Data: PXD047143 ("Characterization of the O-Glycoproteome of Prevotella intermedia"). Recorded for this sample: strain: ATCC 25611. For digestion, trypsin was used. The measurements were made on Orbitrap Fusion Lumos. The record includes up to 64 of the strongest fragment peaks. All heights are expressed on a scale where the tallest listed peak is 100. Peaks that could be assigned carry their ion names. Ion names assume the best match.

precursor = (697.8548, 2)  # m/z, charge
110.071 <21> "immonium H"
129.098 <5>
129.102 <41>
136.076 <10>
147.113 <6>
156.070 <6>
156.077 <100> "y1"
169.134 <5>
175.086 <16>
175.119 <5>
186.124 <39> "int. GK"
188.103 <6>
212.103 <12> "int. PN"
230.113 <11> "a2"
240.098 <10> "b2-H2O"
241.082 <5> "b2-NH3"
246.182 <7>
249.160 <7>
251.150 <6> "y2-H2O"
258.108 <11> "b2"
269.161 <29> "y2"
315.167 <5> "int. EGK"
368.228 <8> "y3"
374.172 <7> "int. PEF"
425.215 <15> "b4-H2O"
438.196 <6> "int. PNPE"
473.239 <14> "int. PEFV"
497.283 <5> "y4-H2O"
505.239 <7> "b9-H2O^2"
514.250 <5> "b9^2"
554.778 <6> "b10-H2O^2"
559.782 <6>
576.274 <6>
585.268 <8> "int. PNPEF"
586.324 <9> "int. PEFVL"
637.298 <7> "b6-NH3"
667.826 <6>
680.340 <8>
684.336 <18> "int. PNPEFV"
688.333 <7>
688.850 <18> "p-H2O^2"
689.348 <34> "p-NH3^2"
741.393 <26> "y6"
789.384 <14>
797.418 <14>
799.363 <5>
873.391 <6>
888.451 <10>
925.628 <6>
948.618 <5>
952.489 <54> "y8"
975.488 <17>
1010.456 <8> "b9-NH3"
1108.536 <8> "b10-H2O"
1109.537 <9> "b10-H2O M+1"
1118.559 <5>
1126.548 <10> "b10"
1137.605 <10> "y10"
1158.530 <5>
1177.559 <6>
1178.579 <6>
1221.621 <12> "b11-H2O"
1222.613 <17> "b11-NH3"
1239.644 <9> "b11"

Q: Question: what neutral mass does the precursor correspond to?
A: With 1.00728 as the proton mass, (m/z − 1.00728) × 2 = 1393.695 Da.

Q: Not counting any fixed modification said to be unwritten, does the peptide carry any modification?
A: No reportable modification.

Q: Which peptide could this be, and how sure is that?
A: QEGKPNPEFVLH
How sure: 99%
Other contenders: none

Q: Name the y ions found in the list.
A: y1, y2, y3, y6, y8 and y10.

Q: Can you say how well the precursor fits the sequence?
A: m/z (calc) = 697.8568; error = -2.8 ppm.

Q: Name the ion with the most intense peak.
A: Identity of m/z 156.077: y1 - the last residue (H), charge 1+.